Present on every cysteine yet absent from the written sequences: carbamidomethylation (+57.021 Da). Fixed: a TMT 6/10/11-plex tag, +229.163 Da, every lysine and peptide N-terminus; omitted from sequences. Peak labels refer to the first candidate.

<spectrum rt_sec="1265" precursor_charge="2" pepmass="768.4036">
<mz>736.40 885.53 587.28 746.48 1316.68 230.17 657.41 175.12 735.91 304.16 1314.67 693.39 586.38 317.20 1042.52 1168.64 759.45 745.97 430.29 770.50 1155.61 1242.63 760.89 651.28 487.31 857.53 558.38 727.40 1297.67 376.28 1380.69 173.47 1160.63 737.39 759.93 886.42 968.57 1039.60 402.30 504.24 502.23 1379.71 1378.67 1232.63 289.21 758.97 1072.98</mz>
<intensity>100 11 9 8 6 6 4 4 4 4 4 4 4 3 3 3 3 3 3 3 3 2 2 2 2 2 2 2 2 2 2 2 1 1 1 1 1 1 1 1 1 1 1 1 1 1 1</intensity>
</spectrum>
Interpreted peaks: 736.40 -> precursor-64(2+), 885.53 -> b7, 587.28 -> y5-64, 230.17 -> intact tag, 657.41 -> b5, 175.12 -> y1, 304.16 -> y2, 586.38 -> b4, 317.20 -> b1, 1042.52 -> y10-64, 1168.64 -> b10-64, 430.29 -> b2, 770.50 -> b6, 1155.61 -> y11-64, 651.28 -> y5, 487.31 -> b3, 857.53 -> a7, 558.38 -> a4, 968.57 -> b8-64, 1039.60 -> b9-64, 402.30 -> a2, 504.24 -> y4, 1232.63 -> b10, 289.21 -> a1
Match: SLGVALDM[Oxidation]AEER
Assignment confidence: 99%
Mods: oxidation on M8
Backbone bonds with an ion: 10 of 11
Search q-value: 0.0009
Observed mass: 1534.793 Da
Order taken from the database: A9-E10

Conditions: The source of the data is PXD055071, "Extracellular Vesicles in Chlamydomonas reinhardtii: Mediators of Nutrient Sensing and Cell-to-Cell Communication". Origin (species): Chlamydomonas reinhardtii. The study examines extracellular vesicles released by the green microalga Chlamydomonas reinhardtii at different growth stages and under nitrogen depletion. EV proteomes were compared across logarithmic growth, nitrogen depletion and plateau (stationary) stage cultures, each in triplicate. Recorded for this sample: material: extracellular vesicles from culture medium. The protease used was trypsin. Acquisition details: instrument Orbitrap Fusion, fragmentation HCD.